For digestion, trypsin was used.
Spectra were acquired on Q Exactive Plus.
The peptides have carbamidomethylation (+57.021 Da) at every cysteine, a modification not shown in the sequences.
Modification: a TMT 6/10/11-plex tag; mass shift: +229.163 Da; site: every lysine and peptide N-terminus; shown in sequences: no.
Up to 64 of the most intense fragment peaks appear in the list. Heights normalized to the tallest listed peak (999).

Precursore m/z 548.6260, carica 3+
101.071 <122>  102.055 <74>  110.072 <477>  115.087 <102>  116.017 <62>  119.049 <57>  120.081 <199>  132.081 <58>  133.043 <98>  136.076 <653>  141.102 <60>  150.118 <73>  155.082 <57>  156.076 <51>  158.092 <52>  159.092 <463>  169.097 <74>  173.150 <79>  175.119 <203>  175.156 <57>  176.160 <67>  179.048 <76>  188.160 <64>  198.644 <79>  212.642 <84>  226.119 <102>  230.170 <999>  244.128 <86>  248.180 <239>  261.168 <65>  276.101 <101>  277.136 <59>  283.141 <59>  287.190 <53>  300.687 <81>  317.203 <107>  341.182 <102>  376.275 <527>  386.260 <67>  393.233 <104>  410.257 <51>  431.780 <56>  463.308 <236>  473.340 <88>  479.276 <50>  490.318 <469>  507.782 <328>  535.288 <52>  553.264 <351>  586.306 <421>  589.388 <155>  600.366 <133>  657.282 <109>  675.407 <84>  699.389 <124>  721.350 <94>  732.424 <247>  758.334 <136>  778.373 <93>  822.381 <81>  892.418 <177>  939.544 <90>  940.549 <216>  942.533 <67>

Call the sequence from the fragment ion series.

Neutral precursor mass: 1642.856 Da, from m/z 548.6260 at charge 3+.

The y series is read from the C-terminus and starts from water plus a proton (19.018):
y1 376.275: +357.257 = K(+229.16)
y2 490.318: +114.043 = N
y3 589.388: +99.070 = V
Difference between MH+ and the last y ion: 1054.48 = an unresolved gap

b series (read from the N-terminus; start 1.007, a proton):
b1 393.233: +392.226 = Y with the terminal +229.16
b2 553.264: +160.031 = C(+57.02)
b4 721.350: +168.086 = a gap consistent with A + P
b5 778.373: +57.023 = G
b6 892.418: +114.045 = N

Joining the ladders at b 892.418 and y 589.388: 163.06 = Y

These singly charged ions give only part of the sequence: YC{168.086}GNYVNK.

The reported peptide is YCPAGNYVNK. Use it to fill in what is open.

168.086 = PA (calculated 168.090)
Peptide mass: 1642.854 Da (calculated).

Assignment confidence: high
Labelled peaks: imm C(cam) 133.04, imm Y 136.08, PAG internal 226.12, cleaved tag 230.17, y1 376.28, b1 393.23, y2 490.32, b2 553.26, y3 589.39, b4 721.35, b5 778.37, b6 892.42